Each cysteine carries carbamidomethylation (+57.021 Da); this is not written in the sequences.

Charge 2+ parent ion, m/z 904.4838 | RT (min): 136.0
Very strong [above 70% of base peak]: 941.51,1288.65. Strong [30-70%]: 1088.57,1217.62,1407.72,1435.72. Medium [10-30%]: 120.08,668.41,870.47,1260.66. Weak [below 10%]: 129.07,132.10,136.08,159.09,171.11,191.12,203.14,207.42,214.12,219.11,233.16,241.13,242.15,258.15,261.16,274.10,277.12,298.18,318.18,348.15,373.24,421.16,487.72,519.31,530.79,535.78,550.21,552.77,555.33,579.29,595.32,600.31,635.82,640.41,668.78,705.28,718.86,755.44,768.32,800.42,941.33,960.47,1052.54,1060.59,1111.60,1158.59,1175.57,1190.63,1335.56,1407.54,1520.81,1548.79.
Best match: TRPSLISDAFEAFIGAL
Reliability: 99%
Modified residues: none
Molecular formula: C83H130N20O25
Theoretical neutral mass: 1806.9516 Da
Error: +0.8 ppm
Share of listed intensity explained: 89%
Backbone bonds with an ion: 13 of 16
Protein's organism: Staphylococcus aureus
Measured neutral mass: 1806.953 Da
Identified fragments: {"120.08": "Imm-F", "129.07": "int GA", "132.10": "y1", "171.11": "int IG", "191.12": "int AF-CO", "203.14": "y2", "219.11": "int AF", "233.16": "int FI-CO", "241.13": "b2-NH3", "242.15": "y3-H2O", "258.15": "b2", "261.16": "int FI", "274.10": "int SDA", "277.12": "int FE", "298.18": "int PSL", "318.18": "int FIG", "348.15": "int AFE", "373.24": "y4", "535.78": "b10-H2O++", "555.33": "b5", "600.31": "b11-H2O++", "635.82": "b12-H2O++", "640.41": "a6", "668.41": "b6", "755.44": "b7", "870.47": "b8", "941.51": "b9", "1088.57": "b10", "1217.62": "b11", "1260.66": "a12", "1288.65": "b12", "1407.72": "a13", "1435.72": "b13", "1520.81": "a14", "1548.79": "b14"}

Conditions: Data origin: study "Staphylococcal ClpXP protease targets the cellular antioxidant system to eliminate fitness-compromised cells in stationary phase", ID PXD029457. Sample origin: Staphylococcus aureus. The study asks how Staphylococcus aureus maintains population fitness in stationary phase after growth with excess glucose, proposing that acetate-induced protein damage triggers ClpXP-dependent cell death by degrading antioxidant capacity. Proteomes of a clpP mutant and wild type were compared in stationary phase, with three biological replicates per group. Digestion enzyme: trypsin. The data come from Orbitrap Fusion Lumos.